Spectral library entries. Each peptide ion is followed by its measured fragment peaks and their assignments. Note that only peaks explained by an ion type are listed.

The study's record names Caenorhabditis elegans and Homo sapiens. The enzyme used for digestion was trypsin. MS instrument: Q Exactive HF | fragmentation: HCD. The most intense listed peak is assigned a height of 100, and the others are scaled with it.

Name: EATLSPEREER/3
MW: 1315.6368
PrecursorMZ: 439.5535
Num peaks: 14
102.055 21 a(1)
112.088 8 immonium R-NH3
158.092 9 y(1)-NH3
173.092 23 a(2)
175.120 52 y(1)
183.077 15 b(2)-H2O
201.087 7 b(2)
295.155 8 y(4)^2
304.162 20 y(2)
399.691 15 y(6)-NH3^2
408.204 49 y(6)^2
451.720 100 y(7)^2
508.262 37 y(8)^2
558.786 37 y(9)^2
Estimated probability: 0.99

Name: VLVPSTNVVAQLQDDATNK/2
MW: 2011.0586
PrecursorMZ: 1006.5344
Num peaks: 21
147.113 15 y(1)
185.165 49 a(2)
213.160 100 b(2)
261.157 16 y(2)
299.173 9 internal VAQ
400.181 18 internal PSTN
499.253 33 internal PSTNV
548.270 16 y(5)
598.320 15 internal PSTNVV
663.301 13 y(6)
791.356 15 y(7)
850.927 21 y(16)^2
900.460 14 y(17)^2
904.432 19 y(8)
1032.496 14 y(9)
1103.538 50 y(10)
1202.605 47 y(11)
1415.708 9 y(13)
1603.774 11 y(15)
1682.830 15 y(16)-H2O
1700.843 42 y(16)
Estimated probability: 0.99

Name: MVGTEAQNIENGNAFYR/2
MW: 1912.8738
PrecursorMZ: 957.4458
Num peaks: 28
136.076 24 immonium Y
175.119 51 y(1)
201.087 10 internal EA
203.121 73 a(2)
228.135 9 internal NI
231.117 37 b(2)
240.134 14 internal VGT-H2O
258.145 17 internal VGT
338.184 24 y(2)
371.174 10 b(4)-H2O
389.183 13 b(4)
485.252 23 y(3)
500.217 14 b(5)-H2O
556.288 18 y(4)
571.257 12 b(6)-H2O
727.357 33 y(6)
841.401 52 y(7)
952.425 13 y(8)-H2O
970.438 100 y(8)
1083.522 51 y(9)
1180.543 12 y(10)-NH3
1197.565 81 y(10)
1307.601 10 y(11)-H2O
1308.587 19 y(11)-NH3
1325.625 55 y(11)
1396.658 68 y(12)
1525.708 29 y(13)
1683.764 38 y(15)
Estimated probability: 0.99

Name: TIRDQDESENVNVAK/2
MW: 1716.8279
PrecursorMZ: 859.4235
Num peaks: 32
129.103 75 y(1)-H2O
130.086 48 y(1)-NH3
147.113 100 y(1)
186.124 28 internal NV-CO
187.144 24 a(2)
200.140 40 y(2)-H2O
201.123 21 y(2)-NH3
214.120 34 internal NV
215.140 17 b(2)
217.080 13 internal ES
218.149 83 y(2)
244.093 23 internal DQ
317.219 28 y(3)
331.124 16 internal SEN
371.240 15 b(3)
431.264 41 y(4)
528.735 15 b(9)-H2O^2
586.240 14 b(10)-NH3^2
594.762 97 b(10)^2
614.317 18 b(5)
644.294 43 b(11)^2
729.353 39 b(6)
750.860 21 b(13)^2
850.410 17 parent-H2O^2
945.434 19 b(8)
1074.479 33 b(9)
1188.510 81 b(10)
1259.587 34 a(11)
1287.593 39 b(11)
1401.617 77 b(12)
1500.684 35 b(13)
1571.713 24 b(14)
Estimated probability: 0.99